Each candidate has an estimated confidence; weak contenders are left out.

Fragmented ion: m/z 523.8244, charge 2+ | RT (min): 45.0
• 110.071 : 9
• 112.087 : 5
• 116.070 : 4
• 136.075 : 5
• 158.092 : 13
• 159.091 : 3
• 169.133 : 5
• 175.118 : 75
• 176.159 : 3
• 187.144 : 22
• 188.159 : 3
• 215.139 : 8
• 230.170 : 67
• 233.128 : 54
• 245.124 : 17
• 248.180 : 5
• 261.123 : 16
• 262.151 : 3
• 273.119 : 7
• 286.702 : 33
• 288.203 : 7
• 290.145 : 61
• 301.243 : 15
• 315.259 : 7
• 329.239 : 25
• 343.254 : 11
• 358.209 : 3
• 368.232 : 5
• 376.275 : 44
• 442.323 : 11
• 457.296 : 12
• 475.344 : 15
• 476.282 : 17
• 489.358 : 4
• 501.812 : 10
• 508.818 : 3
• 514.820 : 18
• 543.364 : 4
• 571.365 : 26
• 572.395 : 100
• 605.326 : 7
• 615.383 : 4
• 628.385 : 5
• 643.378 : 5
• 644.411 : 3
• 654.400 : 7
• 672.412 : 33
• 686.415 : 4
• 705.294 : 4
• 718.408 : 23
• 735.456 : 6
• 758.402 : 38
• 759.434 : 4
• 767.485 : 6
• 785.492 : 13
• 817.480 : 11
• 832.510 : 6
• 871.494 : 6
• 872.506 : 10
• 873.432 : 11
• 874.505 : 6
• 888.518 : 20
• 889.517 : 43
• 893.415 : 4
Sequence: [+229.1629]-VIETLSR - 0.98
Molecular formula: C43[13C]4H84N11[15N]O14; Monoisotopic mass: 1045.6334 Da; Precursor mass error: +0.8 ppm; Backbone bonds with an ion: 6 of 6; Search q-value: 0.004; Order not fixed by the main ion series: none
Assignments:
imm(R-NH3): 112.087
y1-NH3: 158.092
y1: 175.118
tag ion: 230.170
y2-NH3: 245.124
y2: 262.151
a1: 301.243
b1: 329.239
y3-NH3: 358.209
b2: 442.323
y4: 476.282
parent-H2O^2+: 514.820
a3: 543.364
b3: 571.365
y5: 605.326
b4-H2O: 654.400
b4: 672.412
y6: 718.408
b5-H2O: 767.485
b5: 785.492

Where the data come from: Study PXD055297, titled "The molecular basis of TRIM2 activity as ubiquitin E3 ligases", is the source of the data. Organisms in this study: Homo sapiens and Mus musculus. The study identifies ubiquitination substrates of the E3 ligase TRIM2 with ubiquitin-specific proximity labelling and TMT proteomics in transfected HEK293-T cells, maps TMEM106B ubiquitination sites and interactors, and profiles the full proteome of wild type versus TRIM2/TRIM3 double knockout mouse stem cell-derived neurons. Conditions of this sample: method: TMT isobaric labelling, high pH reversed-phase fractionation, nanoLC-MS/MS DDA; fraction: fraction 11. Proteins were cut into peptides with trypsin. The technique used to fragment the peptides was HCD.